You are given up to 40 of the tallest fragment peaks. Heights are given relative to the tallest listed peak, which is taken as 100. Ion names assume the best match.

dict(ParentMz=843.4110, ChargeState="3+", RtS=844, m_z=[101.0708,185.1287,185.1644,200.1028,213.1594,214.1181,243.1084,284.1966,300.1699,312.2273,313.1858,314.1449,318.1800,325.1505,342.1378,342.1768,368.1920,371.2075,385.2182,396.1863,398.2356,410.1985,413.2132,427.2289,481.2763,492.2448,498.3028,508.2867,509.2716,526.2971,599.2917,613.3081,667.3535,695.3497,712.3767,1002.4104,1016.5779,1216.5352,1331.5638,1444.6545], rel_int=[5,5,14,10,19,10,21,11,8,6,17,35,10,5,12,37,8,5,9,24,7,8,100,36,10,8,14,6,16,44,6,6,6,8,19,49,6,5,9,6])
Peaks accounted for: 385.2182: y3; 1002.4104: y8; 1216.5352: y10; 1331.5638: y11; 1444.6545: y12; 213.1594: b2; 312.2273: b3; 368.1920: y3-NH3; 185.1644: a2
Proposed peptide: VLVALAC[Carbamidomethyl]DLELDTLPC[Carbamidomethyl]C[Carbamidomethyl]AETHK - 90%
Mods: carbamidomethylation on C7, carbamidomethylation on C16 and carbamidomethylation on C17; Chemical formula: C107H178N28O36S3; Monoisotopic mass: 2527.2121 Da; Error: -0.4 ppm; Bond coverage: 7 of 21; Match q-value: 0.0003; Precursor neutral mass: 2527.211 Da; Stretches of unproven order: V1-L2, A4-E10, T13-L14, P15-E19, T20-K22

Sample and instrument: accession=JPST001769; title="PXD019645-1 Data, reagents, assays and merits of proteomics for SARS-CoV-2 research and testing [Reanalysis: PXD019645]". Digestion was done with trypsin. Instrument of acquisition: Orbitrap Fusion Lumos.